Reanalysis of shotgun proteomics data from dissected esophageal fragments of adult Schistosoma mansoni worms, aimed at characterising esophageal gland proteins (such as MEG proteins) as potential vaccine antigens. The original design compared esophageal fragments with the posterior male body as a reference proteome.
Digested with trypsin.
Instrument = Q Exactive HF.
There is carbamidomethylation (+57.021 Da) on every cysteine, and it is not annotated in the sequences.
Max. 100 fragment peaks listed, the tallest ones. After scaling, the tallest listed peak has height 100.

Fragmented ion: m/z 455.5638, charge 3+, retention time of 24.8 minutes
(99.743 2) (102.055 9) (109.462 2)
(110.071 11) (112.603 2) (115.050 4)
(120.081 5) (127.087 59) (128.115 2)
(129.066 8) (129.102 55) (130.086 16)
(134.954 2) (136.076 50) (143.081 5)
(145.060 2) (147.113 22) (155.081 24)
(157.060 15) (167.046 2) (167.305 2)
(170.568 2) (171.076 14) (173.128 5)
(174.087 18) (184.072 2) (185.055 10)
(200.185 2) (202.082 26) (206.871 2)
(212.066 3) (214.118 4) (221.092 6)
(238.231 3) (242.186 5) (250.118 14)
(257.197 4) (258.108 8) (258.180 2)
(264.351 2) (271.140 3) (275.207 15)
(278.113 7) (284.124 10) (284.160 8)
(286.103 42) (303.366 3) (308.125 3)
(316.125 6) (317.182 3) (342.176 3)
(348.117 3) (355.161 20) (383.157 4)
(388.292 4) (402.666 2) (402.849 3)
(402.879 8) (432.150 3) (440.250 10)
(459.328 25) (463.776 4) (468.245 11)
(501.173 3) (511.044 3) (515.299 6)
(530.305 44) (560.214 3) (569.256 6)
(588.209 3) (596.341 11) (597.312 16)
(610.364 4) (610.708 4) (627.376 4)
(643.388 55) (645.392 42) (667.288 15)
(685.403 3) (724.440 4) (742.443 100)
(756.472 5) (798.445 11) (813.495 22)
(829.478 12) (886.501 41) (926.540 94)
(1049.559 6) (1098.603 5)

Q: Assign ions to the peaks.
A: 102.055 = imm E | 129.102 = y1-H2O | 130.086 = y1-NH3 | 136.076 = imm Y | 147.113 = y1 | 174.087 = a2 | 184.072 = b2-H2O | 185.055 = b2-NH3 | 202.082 = b2 | 257.197 = y2-H2O | 258.108 = int GEA | 258.180 = y2-NH3 | 275.207 = y2 | 284.124 = int PGE | 308.125 = int YGS | 316.125 = b3 | 355.161 = int PGEA | 388.292 = y3 | 459.328 = y4 | 468.245 = int PGEAL | 596.341 = int PGEALK | 627.376 = y6-H2O | 645.392 = y6 | 724.440 = y7-H2O | 742.443 = y7 | 829.478 = y8 | 886.501 = y9 | 1049.559 = y10

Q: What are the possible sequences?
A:
#1 NSNYGSPGEALKK 0.99

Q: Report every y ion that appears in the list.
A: y1, y2, y3, y4, y6, y7, y8, y9 and y10.